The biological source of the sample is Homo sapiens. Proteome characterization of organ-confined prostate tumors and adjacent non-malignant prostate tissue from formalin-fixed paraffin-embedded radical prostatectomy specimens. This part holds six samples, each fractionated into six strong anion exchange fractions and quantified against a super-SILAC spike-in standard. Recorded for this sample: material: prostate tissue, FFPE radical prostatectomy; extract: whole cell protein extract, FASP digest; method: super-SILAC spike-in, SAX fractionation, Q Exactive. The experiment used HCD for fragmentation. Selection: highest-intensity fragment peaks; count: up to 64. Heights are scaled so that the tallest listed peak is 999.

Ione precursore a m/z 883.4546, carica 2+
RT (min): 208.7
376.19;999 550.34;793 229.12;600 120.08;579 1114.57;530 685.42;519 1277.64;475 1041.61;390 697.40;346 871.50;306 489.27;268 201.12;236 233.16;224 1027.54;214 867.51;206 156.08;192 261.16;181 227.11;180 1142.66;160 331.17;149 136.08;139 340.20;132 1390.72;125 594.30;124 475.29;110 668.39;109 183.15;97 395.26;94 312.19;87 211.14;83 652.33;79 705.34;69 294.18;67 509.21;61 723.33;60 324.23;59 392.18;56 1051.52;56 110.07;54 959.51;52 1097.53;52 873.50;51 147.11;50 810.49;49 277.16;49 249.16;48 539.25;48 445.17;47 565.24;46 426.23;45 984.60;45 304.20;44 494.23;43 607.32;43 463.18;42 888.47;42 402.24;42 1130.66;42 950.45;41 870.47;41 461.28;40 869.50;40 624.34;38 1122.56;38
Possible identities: {"DLFLYSC[+57.0215]GLFPLLAH": 0.99}
Modifications: carbamidomethylation on C7
Elemental formula: C85H124N18O21S
Share of listed intensity explained: 69%
Bond coverage: 12 of 14
Protein match: Protein DOP1B (DOP1B, Q9Y3R5)
Position in protein: 102-116
Neutral mass: 1764.895 Da
Peak annotations:
110.07  imm. H
120.08  imm. F
136.08  imm. Y
156.08  y1
183.15  internal PL-CO
201.12  a2
211.14  internal PL
227.11  y2
229.12  b2
233.16  internal LF-CO
249.16  internal LY-CO
261.16  internal LF
277.16  internal LY
324.23  internal PLL
340.20  y3
376.19  b3
395.26  internal PLLA
461.28  a4
489.27  b4
550.34  y5
624.34  a5
652.33  b5
697.40  y6
810.49  y7
867.51  y8
1027.54  y9
1114.57  y10
1277.64  y11
1390.72  y12